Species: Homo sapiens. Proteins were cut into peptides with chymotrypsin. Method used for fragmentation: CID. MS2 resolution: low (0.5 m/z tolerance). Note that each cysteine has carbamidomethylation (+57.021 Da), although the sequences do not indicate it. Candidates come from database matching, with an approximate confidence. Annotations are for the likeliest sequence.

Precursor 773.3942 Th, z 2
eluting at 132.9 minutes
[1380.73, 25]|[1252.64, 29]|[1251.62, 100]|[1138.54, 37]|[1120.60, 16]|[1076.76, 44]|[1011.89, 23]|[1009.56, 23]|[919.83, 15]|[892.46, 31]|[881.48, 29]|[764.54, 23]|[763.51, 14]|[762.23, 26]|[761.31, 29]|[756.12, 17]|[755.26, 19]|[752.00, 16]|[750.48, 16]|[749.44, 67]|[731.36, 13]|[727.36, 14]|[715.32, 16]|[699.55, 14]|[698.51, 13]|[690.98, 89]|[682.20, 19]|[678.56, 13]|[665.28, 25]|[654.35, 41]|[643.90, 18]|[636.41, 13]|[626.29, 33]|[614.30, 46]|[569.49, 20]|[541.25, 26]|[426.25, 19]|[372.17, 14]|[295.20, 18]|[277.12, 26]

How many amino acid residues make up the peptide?
Peptide length = 13 residues.

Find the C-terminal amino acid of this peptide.
Phenylalanine, written F.

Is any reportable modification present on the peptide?
Yes. Mods: cyclisation to pyroglutamate on the N-terminus.

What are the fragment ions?
295.20 is y2; 665.28 is y5; 892.46 is y7; 1120.60 is y9; 426.25 is b4; 541.25 is b5; 654.35 is b6; 881.48 is b8; 1009.56 is b9; 1138.54 is b10; 1251.62 is b11; 626.29 is b11++; 1380.73 is b12; 690.98 is b12++; 277.12 is y2-H2O; 761.31 is y6-H2O; 636.41 is b6-H2O; 749.44 is b7-H2O; 764.54 is prec-H2O++; 750.48 is b7-H2O isotope; 1252.64 is b11 isotope

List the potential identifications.
* [Gln->pyro-Glu]-QSKVDLLNQEIEF (confidence 0.99)

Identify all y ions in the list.
y2, y5, y7 and y9.

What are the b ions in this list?
b4, b5, b6, b8, b9, b10, b11 and b12.

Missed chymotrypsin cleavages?
2, on the C-terminal side of L6 and L7.